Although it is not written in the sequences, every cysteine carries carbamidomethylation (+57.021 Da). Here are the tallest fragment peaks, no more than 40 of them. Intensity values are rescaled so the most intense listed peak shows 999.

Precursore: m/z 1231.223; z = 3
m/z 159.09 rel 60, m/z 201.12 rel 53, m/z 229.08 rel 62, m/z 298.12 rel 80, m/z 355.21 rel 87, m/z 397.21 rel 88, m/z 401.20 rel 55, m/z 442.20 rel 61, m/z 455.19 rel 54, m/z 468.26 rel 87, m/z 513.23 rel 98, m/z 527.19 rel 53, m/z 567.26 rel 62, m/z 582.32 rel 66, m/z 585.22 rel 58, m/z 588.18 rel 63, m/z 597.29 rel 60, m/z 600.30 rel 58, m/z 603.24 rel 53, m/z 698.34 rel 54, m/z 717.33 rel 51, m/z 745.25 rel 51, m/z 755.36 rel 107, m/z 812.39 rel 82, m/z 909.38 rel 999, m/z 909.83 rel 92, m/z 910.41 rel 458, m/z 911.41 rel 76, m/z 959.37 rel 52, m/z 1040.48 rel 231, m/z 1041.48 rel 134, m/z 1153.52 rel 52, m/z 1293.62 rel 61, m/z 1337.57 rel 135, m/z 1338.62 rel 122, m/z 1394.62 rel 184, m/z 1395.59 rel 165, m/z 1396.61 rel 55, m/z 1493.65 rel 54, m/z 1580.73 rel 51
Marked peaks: imm W (159.09), a2 (201.12), b2 (229.08), y3 (397.21), y9^2 (455.19), y4 (468.26), b6-H2O (585.22), y5 (597.29), b6 (603.24), y7 (755.36), y8 (812.39), y9 (909.38), y10 (1040.48), y10 13C (1041.48), y11 (1153.52), y13 (1337.57), y13 13C (1338.62), y14 (1394.62), y14 13C (1395.59), y15 (1580.73)
Best match: DLESTGLGFM(+15.99)GMGVSGGEEGALWGPSLMPGGTEASYK
Certainty: low, 50%
Other possibilities: DLESTGLGFMGM(+15.99)GVSGGEEGALWGPSLMPGGTEASYK, low, 40%
The peaks do not settle the modification site.
Protein match: 6-phosphogluconate dehydrogenase, decarboxylating (Tery_1834, Q114I4); Location: 115-151; Precursor neutral mass: 3690.647 Da

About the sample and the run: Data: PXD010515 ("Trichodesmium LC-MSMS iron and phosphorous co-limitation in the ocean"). Species of origin: Trichodesmium erythraeum IMS101. Recorded for this sample: strain: IMS101. Enzyme used for proteolysis: trypsin. Acquisition was done on Orbitrap Fusion. Low-resolution MS/MS; allow 0.5 m/z on fragment masses.